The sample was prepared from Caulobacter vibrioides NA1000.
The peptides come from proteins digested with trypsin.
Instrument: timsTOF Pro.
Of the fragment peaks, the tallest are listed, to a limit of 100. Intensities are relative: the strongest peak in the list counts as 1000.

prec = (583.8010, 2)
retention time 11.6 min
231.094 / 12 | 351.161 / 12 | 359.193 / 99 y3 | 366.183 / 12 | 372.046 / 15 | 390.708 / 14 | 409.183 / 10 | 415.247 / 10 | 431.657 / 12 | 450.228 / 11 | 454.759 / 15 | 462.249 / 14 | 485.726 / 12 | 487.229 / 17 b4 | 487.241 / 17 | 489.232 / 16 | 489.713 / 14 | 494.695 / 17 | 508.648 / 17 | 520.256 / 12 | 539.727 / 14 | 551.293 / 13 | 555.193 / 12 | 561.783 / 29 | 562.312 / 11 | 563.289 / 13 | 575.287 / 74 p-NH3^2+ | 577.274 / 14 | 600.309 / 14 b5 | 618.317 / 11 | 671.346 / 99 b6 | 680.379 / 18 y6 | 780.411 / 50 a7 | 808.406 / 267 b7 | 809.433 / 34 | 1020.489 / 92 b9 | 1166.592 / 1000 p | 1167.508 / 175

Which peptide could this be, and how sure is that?
TRNDLAHPDK, probability 99%

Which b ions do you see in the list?
b4, b5, b6, b7 and b9.